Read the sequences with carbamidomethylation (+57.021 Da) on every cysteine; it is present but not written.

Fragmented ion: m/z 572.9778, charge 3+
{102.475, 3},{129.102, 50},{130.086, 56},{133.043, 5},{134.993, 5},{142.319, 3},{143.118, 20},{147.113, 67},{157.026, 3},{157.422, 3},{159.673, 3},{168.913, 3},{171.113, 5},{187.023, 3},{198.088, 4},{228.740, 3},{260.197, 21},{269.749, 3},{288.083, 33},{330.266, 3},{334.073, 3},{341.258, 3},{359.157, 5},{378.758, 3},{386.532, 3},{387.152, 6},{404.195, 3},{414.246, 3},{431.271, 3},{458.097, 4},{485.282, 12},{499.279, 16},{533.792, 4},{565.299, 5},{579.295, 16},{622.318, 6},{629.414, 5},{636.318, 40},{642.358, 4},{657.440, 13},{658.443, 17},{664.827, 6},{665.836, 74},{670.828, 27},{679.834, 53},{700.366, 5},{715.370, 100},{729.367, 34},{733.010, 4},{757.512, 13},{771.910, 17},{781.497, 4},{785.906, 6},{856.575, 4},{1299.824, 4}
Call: GLSRVERAGACNSVIK 99%
PTMs: only the fixed ones | Formula: C70H125N25O23S | Precursor error: +0.9 ppm | From protein: Sarcoplasmic/endoplasmic reticulum calcium ATPase 3 (Atp2a3, Q64518) | Protein's organism: Mus musculus | Observed mass: 1715.912 Da
Annotation: y1-H2O 129.102, y1-NH3 130.086, C(cam) immonium 133.043, a2 143.118, y1 147.113, b2 171.113, y2 260.197, b4 414.246, b10(2+) 499.279, b11(2+) 579.295, b12(2+) 636.318, b6 642.358, b13-H2O(2+) 670.828, b13(2+) 679.834, b14(2+) 729.367, b15(2+) 785.906
Probable co-eluting peptide: DGDVVILRQK (2+), giving b3 288.083, b4 387.152, y3 431.271, y5 657.440

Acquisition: Species of origin: Mus musculus. Epithelial cells were lysed in boiling SDS buffer, digested with LysC by FASP and fractionated by SAX into pH fractions. Mucus samples were prepared by FASP with guanidinium chloride. Analysis was by nanoLC-MS/MS on a Q Exactive. Fragmentation was done with HCD.